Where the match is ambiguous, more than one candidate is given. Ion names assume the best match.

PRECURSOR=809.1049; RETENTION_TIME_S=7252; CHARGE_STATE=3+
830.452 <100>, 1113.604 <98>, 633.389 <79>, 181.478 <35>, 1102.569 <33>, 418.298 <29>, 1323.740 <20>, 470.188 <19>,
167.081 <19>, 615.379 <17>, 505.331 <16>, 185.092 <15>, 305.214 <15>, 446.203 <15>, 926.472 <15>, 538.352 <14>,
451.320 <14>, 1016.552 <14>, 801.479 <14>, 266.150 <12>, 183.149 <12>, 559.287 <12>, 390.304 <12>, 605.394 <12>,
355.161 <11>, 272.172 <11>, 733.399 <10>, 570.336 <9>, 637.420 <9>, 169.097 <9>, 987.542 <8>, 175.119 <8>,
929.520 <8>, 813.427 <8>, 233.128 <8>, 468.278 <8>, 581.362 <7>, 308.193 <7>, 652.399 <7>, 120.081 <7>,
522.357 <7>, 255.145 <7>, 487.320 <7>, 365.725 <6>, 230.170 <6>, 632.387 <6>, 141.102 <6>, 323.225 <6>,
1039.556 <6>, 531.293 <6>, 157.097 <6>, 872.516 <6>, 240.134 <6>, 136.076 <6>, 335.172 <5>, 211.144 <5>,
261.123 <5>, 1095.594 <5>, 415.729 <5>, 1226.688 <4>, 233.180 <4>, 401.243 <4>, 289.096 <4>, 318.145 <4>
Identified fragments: 175.119 (y1 +R), 272.172 (y2 +P), 570.336 (y5 +GQL), 733.399 (y6 +Y), 830.452 (y7 +P), 415.729 (y7++), 929.520 (y8 +V), 1016.552 (y9 +S), 1113.604 (y10 +P), 1226.688 (y11 +L), 1323.740 (y12 +P), 418.298 (b1 +[TMTpro]-I), 505.331 (b2 +S), 633.389 (b3 +Q), 801.479 (b5 +PA), 872.516 (b6 +A), 987.542 (b7 +D), 1102.569 (b8 +D), 255.145 (y2-NH3), 813.427 (y7-NH3), 1095.594 (y10-H2O), 487.320 (b2-H2O), 615.379 (b3-H2O), 390.304 (a1), 605.394 (a3), 141.102 (internal PA-CO), 157.097 (internal PS-CO), 167.081 (internal PS-H2O), 169.097 (internal PA), 183.149 (internal PL-CO), 185.092 (internal PS), 211.144 (internal PL), 233.128 (internal PY-CO), 240.134 (internal PAA), 261.123 (internal PY), 318.145 (internal PYG), 355.161 (internal PAAD), 446.203 (internal PYGQ), 470.188 (internal PAADD), 559.287 (internal PYGQL), 136.076 (imm Y), 305.214 (whole tag)
Rank 1: [TMTpro]-ISQPAADDPLPSVPYGQLPR, probability 99%
Elemental formula: C103[13C]7H174N26[15N]2O33
Calculated mass: 2424.2974 Da
Precursor error: -1.9 ppm
Bonds covered: 16 of 19
Protein's organism: Mus musculus
Observed mass: 2424.293 Da
Residues the ladder does not order: P4-A5, G16-L18

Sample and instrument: Organisms in this study: Homo sapiens and Mus musculus. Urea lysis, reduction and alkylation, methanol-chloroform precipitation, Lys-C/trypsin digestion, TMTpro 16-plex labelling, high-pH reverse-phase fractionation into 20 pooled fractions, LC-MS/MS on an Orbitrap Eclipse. The sample: run type: fraction series; material: hippocampus; tmt channels: wild type and Crbn knockout mice (4 each); fraction: 7. Peptides were generated by digestion with trypsin. Mass spectrometer Orbitrap Eclipse, fragmentation HCD.